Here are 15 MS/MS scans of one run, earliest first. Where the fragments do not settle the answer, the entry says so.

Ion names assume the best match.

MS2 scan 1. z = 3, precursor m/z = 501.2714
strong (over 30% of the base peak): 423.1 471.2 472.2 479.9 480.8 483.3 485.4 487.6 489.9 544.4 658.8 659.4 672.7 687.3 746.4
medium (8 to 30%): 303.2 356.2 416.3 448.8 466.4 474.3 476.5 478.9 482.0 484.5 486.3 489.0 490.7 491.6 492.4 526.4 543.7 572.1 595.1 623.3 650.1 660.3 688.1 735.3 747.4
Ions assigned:
m/z 658.8: y11(2+)
m/z 659.4: y5
m/z 544.4: y4
m/z 479.9: b8(2+)
m/z 746.4: y6
m/z 623.3: y10(2+)
m/z 416.3: y3
m/z 526.4: y4-H2O
m/z 303.2: y2
m/z 660.3: y5 iso1
m/z 747.4: y6 iso1
Peptide matches:
1. (+57.02)-KAEKELSDQIQR, very low, 35%
2. K(+57.02)AEKELSDQIQR, very low, 25%
3. KAEK(+57.02)ELSDQIQR, very low, 5%
The peaks do not settle the modification site.
Precursor neutral mass: 1500.792 Da

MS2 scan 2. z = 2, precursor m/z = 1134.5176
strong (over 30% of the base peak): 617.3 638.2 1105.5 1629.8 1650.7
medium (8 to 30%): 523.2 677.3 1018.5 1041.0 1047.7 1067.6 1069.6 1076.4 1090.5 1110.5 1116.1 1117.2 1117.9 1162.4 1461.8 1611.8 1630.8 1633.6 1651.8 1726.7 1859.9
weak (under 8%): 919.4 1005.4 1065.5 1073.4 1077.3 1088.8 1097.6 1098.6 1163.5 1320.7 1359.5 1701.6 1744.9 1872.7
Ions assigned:
m/z 1629.8: y15
m/z 617.3: y5
m/z 1650.7: b16
m/z 638.2: b6
m/z 1105.5: y10
m/z 1630.8: y15 iso1
m/z 1076.4: y20(2+)
m/z 1041.0: y19(2+)
m/z 1162.4: b11
m/z 1067.6: y20-H2O(2+)
m/z 523.2: b5
m/z 1633.6: b16-NH3
m/z 1611.8: y15-H2O
m/z 1651.8: b16 iso1
m/z 1726.7: y16-H2O
m/z 1461.8: y13
m/z 1018.5: y9
m/z 1872.7: y17
m/z 1005.4: y18(2+)
m/z 1320.7: b13
m/z 919.4: b9
m/z 1163.5: b11 iso1
m/z 1744.9: y16
Peptide matches:
1. DAAHQDPALQDSASQDPAHHR with an M+1 precursor, high, 99%
Modified residues: none | Monoisotopic mass: 2266.0111 Da | Precursor neutral mass: 2267.021 Da (M+1 peak)

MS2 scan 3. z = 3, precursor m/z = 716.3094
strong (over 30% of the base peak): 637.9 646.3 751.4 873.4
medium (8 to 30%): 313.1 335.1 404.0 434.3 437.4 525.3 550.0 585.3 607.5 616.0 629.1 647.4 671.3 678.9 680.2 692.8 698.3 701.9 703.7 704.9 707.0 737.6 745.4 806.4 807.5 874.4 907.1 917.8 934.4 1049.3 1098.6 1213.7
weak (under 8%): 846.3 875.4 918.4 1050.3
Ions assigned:
m/z 637.9: y10(2+)
m/z 873.4: b7
m/z 646.3: y5
m/z 751.4: b12(2+)
m/z 806.4: y6
m/z 671.3: b11(2+)
m/z 550.0: b9(2+)
m/z 585.3: b5
m/z 692.8: y11-H2O(2+)
m/z 907.1: b15(2+)
m/z 607.5: b10(2+)
m/z 647.4: y5 iso1
m/z 807.5: y6 iso1
m/z 313.1: b2
m/z 1213.7: b10
m/z 917.8: y15(2+)
m/z 437.4: b7(2+)
m/z 1049.3: y8
m/z 1098.6: b9
m/z 745.4: b6
m/z 934.4: y7
m/z 434.3: y3
m/z 525.3: y8(2+)
m/z 335.1: y2
m/z 701.9: y11(2+)
m/z 1050.3: y8 iso1
m/z 846.3: y13(2+)
Peptide matches:
1. (+57.02)-VRSGQC(+57.02)QPQDQC(+57.02)PDVC(+57.02)R, medium, 70%
Precursor neutral mass: 2145.906 Da

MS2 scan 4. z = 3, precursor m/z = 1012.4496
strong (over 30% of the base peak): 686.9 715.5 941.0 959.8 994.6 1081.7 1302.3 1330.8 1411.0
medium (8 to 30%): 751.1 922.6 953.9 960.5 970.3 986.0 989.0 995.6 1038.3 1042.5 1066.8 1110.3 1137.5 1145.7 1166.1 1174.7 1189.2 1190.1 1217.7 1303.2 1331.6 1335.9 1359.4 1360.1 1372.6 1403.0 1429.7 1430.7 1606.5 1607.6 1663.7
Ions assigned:
m/z 686.9: y13(2+)
m/z 1330.8: y28(2+)
m/z 994.6: y21(2+)
m/z 1411.0: y29(2+)
m/z 941.0: y29(3+)
m/z 1081.7: y23(2+)
m/z 1302.3: y27(2+)
m/z 1663.7: b18
m/z 1189.2: y25(2+)
m/z 1038.3: y22(2+)
m/z 1145.7: y24(2+)
m/z 1372.6: y13
Peptide matches:
1. (+57.02)-ASC(+57.02)GPESQSSGGSQGSAAPPGKEGPYSEPSK, very low, 25%
2. ASC(+57.02)GPESQSSGGSQGSAAPPGK(+57.02)EGPYSEPSK, very low, 5%
The peaks do not settle the modification site.
Precursor neutral mass: 3034.327 Da

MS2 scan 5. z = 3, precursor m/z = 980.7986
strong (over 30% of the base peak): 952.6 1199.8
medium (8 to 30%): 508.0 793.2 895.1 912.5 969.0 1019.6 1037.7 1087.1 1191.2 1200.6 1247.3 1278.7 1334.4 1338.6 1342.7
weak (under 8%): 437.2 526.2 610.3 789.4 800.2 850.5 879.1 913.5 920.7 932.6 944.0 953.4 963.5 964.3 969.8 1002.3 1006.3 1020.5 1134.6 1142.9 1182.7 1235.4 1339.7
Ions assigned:
m/z 1199.8: y22(2+)
m/z 952.6: y17(2+)
m/z 895.1: y16(2+)
m/z 1037.7: y19(2+) or b10
m/z 912.5: y8
m/z 793.2: b15-H2O(2+) or b15-NH3(2+)
m/z 1019.6: b10-H2O
m/z 1338.6: y12
m/z 1247.3: b23-H2O(2+)
m/z 1087.1: y20(2+)
m/z 1278.7: y24(2+)
m/z 1342.7: y25(2+)
m/z 1182.7: b22-H2O(2+)
m/z 1002.3: y18(2+)
m/z 1134.6: b11-H2O
m/z 1235.4: y23(2+)
m/z 800.2: y22(3+)
m/z 913.5: y8 iso1
m/z 1339.7: y12 iso1
m/z 526.2: b5-NH3
Peptide matches:
1. QQQSAPQVAVN(+0.98)GHQQPEAEPQQEPEGK, medium, 75%
Precursor neutral mass: 2939.374 Da

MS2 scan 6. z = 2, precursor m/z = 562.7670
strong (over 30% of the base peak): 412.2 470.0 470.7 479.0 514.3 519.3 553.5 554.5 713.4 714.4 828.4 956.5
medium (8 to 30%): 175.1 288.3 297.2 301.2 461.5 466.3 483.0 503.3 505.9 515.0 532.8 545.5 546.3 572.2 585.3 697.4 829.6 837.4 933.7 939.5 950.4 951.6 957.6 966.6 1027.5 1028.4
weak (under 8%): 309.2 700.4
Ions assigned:
m/z 713.4: y5
m/z 828.4: y6
m/z 956.5: y7
m/z 553.5: precursor-H2O(2+)
m/z 479.0: y7(2+)
m/z 412.2: b4
m/z 514.3: y8(2+)
m/z 714.4: y5 iso1
m/z 957.6: y7 iso1
m/z 585.3: y4
m/z 837.4: b7
m/z 950.4: b8
m/z 829.6: y6 iso1
m/z 175.1: y1
m/z 288.3: y2
m/z 297.2: b3
m/z 1027.5: y8
m/z 939.5: y7-NH3
m/z 951.6: b8 iso1
m/z 700.4: b6
Peptide matches:
1. PAQDQC(+57.02)HIR, high, 99%
Modified residues: carbamidomethylation on C6 | Monoisotopic mass: 1123.5193 Da | Precursor neutral mass: 1123.519 Da

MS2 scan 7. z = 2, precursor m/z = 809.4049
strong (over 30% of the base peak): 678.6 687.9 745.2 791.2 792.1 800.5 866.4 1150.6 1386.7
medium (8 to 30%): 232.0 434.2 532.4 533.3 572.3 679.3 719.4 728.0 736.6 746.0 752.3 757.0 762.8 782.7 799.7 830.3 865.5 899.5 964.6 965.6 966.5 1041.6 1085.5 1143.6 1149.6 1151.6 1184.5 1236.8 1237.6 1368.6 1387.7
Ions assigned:
m/z 687.9: y13(2+)
m/z 800.5: precursor-H2O(2+)
m/z 1386.7: b13
m/z 1150.6: y11
m/z 745.2: y14(2+)
m/z 866.4: y8
m/z 719.4: y7
m/z 736.6: y14-H2O(2+)
m/z 1237.6: y12
m/z 752.3: b7
m/z 1368.6: b13-H2O
m/z 1387.7: b13 iso1
m/z 1085.5: b10
m/z 1184.5: b11
m/z 965.6: y9
m/z 232.0: y2
m/z 899.5: b8
m/z 533.3: y5
m/z 966.5: y9 iso1
m/z 434.2: y4
m/z 1151.6: y11 iso1
Peptide matches:
1. KDHSGQVFSVVSN(+0.98)GR, high, 99%
Modified residues: deamidation on N13 | Monoisotopic mass: 1616.7907 Da | Precursor neutral mass: 1616.795 Da

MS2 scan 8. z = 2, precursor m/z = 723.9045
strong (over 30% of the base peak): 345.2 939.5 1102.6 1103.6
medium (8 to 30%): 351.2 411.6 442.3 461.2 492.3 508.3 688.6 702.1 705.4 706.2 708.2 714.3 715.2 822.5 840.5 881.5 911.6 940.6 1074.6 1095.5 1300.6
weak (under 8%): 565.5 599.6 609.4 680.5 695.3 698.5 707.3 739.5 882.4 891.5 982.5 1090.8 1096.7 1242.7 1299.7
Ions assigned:
m/z 1102.6: b9
m/z 939.5: b8
m/z 345.2: y3
m/z 1103.6: b9 iso1
m/z 508.3: y4
m/z 715.2: precursor-H2O(2+)
m/z 1074.6: a9
m/z 840.5: b7
m/z 822.5: b7-H2O
m/z 442.3: b3
m/z 1300.6: b11
m/z 940.6: b8 iso1
m/z 739.5: b6
m/z 891.5: y8-NH3
Peptide matches:
1. (+57.02)-RVEPTVTVYPTK, low, 45%
2. RVE(+57.02)PTVTVYPTK, very low, 20%
The peaks do not settle the modification site.
Precursor neutral mass: 1445.794 Da

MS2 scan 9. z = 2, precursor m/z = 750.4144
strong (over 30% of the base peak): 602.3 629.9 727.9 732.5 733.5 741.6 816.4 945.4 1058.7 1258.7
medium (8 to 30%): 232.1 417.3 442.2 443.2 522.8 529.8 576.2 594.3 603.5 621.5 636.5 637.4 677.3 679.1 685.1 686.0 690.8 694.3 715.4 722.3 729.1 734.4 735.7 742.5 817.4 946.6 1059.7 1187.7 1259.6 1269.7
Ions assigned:
m/z 945.4: y7
m/z 629.9: y10(2+)
m/z 741.6: precursor-H2O(2+)
m/z 602.3: y4
m/z 816.4: y6
m/z 1258.7: y10
m/z 1058.7: y8
m/z 417.3: y3
m/z 817.4: y6 iso1
m/z 946.6: y7 iso1
m/z 1059.7: y8 iso1
m/z 715.4: y5
m/z 1259.6: y10 iso1
m/z 1187.7: y9
m/z 594.3: y9(2+)
m/z 442.2: b4
m/z 694.3: y11(2+)
m/z 529.8: y8(2+)
Peptide matches:
1. LQAEIETLK(+57.02)NQR, medium, 75%
Precursor neutral mass: 1498.814 Da

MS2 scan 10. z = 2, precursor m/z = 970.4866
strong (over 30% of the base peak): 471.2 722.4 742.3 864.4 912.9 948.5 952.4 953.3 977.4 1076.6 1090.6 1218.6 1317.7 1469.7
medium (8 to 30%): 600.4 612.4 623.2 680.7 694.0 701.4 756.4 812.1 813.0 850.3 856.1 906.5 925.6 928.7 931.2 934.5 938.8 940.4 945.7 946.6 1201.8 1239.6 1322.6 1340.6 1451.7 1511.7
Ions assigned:
m/z 912.9: y16(2+)
m/z 864.4: y8
m/z 1218.6: y11
m/z 1076.6: b9
m/z 471.2: y5
m/z 1317.7: y12
m/z 722.4: b6
m/z 1090.6: y10
m/z 1469.7: b12
m/z 977.4: y9
m/z 1451.7: b12-H2O
m/z 701.4: y7
m/z 850.3: b7
m/z 1239.6: b10
m/z 600.4: y6
m/z 1322.6: b11-H2O
m/z 756.4: y13(2+)
m/z 623.2: b5
m/z 1340.6: b11
m/z 1511.7: y13
Peptide matches:
1. DGQQH(+57.02)VQLLYTEPGAAR, medium, 75%
Precursor neutral mass: 1938.959 Da

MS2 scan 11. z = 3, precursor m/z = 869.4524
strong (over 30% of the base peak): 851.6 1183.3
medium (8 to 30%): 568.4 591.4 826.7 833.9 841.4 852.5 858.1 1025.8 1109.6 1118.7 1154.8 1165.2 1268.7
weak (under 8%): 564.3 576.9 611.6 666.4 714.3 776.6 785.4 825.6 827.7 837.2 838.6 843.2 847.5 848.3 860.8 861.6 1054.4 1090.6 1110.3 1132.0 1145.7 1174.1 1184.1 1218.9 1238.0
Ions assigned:
m/z 1183.3: y22(2+)
m/z 1118.7: y21(2+)
m/z 1025.8: y19(2+)
m/z 1268.7: b12-H2O
m/z 568.4: y11(2+) or y16-H2O(3+)
m/z 1109.6: y21-H2O(2+)
m/z 1054.4: y20(2+)
Peptide matches:
1. IQEEGTEVELTGK(+57.02)GATEITTTITK, very low, 10%
2. IQEEGTEVELTGKGATE(+57.02)ITTTITK, very low, 5%
3. IQEE(+57.02)GTEVELTGKGATEITTTITK, very low, 5%
4. (+57.02)-IQEEGTEVELTGKGATEITTTITK, very low, 5%
The peaks do not settle the modification site.
Precursor neutral mass: 2605.335 Da

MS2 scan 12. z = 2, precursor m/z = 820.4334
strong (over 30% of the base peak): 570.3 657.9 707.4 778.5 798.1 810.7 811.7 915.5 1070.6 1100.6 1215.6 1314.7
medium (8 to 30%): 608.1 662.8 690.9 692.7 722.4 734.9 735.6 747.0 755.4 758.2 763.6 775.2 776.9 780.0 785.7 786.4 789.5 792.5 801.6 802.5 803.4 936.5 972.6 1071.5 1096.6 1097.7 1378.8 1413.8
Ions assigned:
m/z 707.4: y11(2+)
m/z 811.7: precursor-H2O(2+)
m/z 1215.6: y9
m/z 1070.6: b9
m/z 1100.6: y8
m/z 1314.7: y10
m/z 570.3: y4
m/z 657.9: y10(2+)
m/z 915.5: y7
m/z 786.4: y6
m/z 1413.8: y11
m/z 1071.5: b9 iso1
Peptide matches:
1. LLVVDK(+57.02)ETDEFFK, low, 50%
2. LLVVDKE(+57.02)TDEFFK, very low, 20%
The peaks do not settle the modification site.
Precursor neutral mass: 1638.852 Da

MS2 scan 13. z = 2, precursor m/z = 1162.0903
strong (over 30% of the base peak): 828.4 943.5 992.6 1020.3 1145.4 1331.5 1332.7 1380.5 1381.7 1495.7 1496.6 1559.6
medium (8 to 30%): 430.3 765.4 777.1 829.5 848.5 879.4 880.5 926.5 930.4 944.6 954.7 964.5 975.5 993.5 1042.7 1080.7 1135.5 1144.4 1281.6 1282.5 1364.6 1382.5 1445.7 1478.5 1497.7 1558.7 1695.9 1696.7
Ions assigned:
m/z 828.4: y8
m/z 943.5: y9
m/z 1495.7: b13
m/z 1380.5: b12
m/z 1496.6: b13 iso1
m/z 1381.7: b12 iso1
m/z 1331.5: y12
m/z 1332.7: y12 iso1
m/z 1020.3: y18(2+)
m/z 992.6: b9
m/z 829.5: y8 iso1
m/z 1042.7: y10
m/z 1558.7: y14
m/z 944.6: y9 iso1
m/z 1135.5: b10-NH3
m/z 879.4: b8
m/z 964.5: a9
m/z 765.4: b7
m/z 1281.6: b11
m/z 1696.7: y15 iso1
m/z 1282.5: b11 iso1
m/z 975.5: b9-NH3
m/z 430.3: y4
m/z 1478.5: b13-NH3
m/z 1695.9: y15
m/z 777.1: b14(2+)
m/z 926.5: y9-NH3
m/z 848.5: y15(2+)
m/z 993.5: b9 iso1
Peptide matches:
1. NGLLTEHNIC(+57.02)EVN(+0.98)GQNVIGLK, high, 98%
Modified residues: carbamidomethylation on C10 and deamidation on N13 | Monoisotopic mass: 2322.1638 Da | Precursor neutral mass: 2322.166 Da

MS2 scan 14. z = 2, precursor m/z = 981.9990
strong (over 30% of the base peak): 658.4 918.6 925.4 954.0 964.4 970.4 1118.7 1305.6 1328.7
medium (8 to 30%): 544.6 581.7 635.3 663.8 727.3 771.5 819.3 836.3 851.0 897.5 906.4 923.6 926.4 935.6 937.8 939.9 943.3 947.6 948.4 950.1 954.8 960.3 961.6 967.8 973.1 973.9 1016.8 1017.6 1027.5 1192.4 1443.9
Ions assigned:
m/z 918.6: y8
m/z 658.4: y6
m/z 1305.6: b11
m/z 1328.7: y12
m/z 1118.7: y10
m/z 635.3: b5
m/z 771.5: y7
m/z 1027.5: b9-H2O
m/z 1017.6: y9
m/z 973.1: precursor-H2O(2+)
m/z 1443.9: y13
Peptide matches:
1. (+57.02)-LFDSDPITVM(+15.99)IPEAVSR, very low, 20%
2. LFD(+57.02)SDPITVM(+15.99)IPEAVSR, very low, 10%
The peaks do not settle the modification site.
Precursor neutral mass: 1961.983 Da

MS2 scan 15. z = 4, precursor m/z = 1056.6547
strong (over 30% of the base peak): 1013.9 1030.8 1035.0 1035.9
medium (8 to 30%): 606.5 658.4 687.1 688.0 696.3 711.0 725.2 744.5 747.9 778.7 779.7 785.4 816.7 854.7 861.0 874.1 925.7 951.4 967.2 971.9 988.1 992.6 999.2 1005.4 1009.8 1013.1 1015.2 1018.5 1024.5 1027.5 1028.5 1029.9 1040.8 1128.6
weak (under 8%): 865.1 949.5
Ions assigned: no assignments
Peptide matches: not identified
Precursor neutral mass: 4222.590 Da

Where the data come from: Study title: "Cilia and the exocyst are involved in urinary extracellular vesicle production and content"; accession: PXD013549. Taxonomy: Canis lupus familiaris. The sample: strain: MDCK; material: extracellular vesicles from conditioned medium; medium: MEM with 5% exosome-depleted FBS; extract: ultracentrifugation pellet, tryptic digest. The digesting enzyme was trypsin. The peptides were measured on LTQ Orbitrap Elite. MS2 resolution: low (0.5 m/z tolerance).